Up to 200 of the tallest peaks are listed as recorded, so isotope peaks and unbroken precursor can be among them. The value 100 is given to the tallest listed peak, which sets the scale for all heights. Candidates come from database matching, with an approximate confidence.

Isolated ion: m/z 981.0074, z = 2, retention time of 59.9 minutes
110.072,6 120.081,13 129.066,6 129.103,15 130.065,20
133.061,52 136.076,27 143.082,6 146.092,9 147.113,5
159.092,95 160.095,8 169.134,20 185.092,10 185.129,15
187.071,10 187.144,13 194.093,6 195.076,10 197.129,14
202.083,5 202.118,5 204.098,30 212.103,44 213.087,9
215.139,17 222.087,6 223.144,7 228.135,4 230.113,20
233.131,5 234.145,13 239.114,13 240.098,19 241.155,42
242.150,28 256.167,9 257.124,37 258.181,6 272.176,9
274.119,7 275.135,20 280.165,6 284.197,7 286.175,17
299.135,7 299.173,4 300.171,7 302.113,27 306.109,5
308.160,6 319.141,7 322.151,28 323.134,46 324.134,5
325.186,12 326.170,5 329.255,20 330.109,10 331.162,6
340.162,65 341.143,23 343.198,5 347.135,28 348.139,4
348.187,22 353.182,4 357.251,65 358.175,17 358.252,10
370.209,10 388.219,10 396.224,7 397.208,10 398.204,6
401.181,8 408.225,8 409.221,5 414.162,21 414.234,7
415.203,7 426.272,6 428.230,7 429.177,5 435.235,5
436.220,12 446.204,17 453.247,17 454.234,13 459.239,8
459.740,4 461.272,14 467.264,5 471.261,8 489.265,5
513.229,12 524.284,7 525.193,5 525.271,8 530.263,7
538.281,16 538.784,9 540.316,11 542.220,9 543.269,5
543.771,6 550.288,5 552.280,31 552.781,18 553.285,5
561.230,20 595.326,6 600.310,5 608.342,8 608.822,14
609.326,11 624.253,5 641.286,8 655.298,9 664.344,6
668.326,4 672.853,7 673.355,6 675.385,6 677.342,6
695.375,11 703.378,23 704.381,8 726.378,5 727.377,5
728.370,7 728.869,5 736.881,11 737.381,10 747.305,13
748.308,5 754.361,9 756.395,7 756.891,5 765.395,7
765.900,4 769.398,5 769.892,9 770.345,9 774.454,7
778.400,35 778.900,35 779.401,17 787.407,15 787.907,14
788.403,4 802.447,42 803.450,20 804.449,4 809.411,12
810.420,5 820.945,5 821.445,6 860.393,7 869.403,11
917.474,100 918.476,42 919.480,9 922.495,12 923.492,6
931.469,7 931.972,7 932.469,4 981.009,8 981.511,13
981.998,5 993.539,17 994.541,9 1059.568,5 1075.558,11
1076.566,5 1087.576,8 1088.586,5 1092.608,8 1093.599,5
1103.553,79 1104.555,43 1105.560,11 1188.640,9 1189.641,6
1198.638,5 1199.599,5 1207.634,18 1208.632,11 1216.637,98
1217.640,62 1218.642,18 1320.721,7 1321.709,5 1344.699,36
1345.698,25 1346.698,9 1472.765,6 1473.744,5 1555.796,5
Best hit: VPSNDQIDVALNSFLNSK
Confidence: high
Modifications: none
Chemical formula: C85H137N23O30
Calculated monoisotopic mass: 1959.9902 Da
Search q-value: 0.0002
Order not fixed by the main ion series: S3-N4
Fragment annotation:
147.113,y1+
234.145,y2+
348.187,y3+
461.272,y4+
608.342,y5+
695.375,y6+
809.411,y7+
922.495,y8+
993.539,y9+
1092.608,y10+
1207.634,y11+
1320.721,y12+
931.469,y17++
197.129,b2+
398.204,b4+
513.229,b5+
641.286,b6+
869.403,b8+
129.103,y1-H2O+
331.162,y3-NH3+
169.134,a2+
256.167,a3+
370.209,a4+
981.009,p++
120.081,immonium F
810.420,y7+ isotope
923.492,y8+ isotope
931.972,y17++ isotope
932.469,y17++ 2nd isotope
981.511,p++ isotope
994.541,y9+ isotope
1208.632,y11+ isotope

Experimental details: Proteolysis was carried out with trypsin. Acquisition: HCD on Q Exactive.